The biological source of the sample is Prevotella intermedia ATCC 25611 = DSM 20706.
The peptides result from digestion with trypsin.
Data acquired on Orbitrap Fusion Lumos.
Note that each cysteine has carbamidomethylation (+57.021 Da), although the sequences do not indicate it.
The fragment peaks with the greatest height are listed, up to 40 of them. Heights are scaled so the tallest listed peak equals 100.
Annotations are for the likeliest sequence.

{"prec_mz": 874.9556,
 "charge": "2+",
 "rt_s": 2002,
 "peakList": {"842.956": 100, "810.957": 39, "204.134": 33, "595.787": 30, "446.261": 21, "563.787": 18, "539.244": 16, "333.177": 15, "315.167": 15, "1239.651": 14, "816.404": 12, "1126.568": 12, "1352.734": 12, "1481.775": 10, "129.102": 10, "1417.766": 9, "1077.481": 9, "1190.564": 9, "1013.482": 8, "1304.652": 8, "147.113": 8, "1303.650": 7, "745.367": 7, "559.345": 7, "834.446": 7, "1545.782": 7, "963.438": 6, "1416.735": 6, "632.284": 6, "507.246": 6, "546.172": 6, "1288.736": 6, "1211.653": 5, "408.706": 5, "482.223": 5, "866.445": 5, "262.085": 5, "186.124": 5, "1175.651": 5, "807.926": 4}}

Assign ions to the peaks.
147.113 y1 +K | 204.134 y2 +G | 333.177 y3 +E | 446.261 y4 +L | 559.345 y5 +L | 632.284 b5 | 745.367 b6 +L | 816.404 b7 +A | 408.706 b7^2 | 963.438 b8 +M(ox) | 482.223 b8^2 | 1077.481 b9 +N | 539.244 b9^2 | 1190.564 b10 +L | 595.787 b10^2 | 1303.650 b11 +L | 1416.735 b12 +L | 1545.782 b13 +E | 129.102 y1-H2O | 186.124 y2-H2O | 315.167 y3-H2O | 1013.482 b9-CH4SO | 1126.568 b10-CH4SO | 1239.651 b11-CH4SO | 1352.734 b12-CH4SO | 1481.775 b13-CH4SO | 842.956 parent-CH4SO^2 | 866.445 parent-NH3^2 | 262.085 int. M(ox)N | 1304.652 b11 M+1

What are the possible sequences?
REM(ox)AQLAM(ox)NLLLEGK
Probability: 99%
Other contenders: none

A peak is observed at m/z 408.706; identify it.
m/z 408.706 is labelled b7^2, which refers to the first 7 residues (REMAQLA), charge 2+.

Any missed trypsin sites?
Yes; the enzyme missed 1, after R1.

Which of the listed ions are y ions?
y1, y2, y3, y4 and y5.

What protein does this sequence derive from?
Uncharacterized protein (CTM46_09460, A0A2D3LMC5), residues 955 to 969; it is shared, with other genes numbering 13.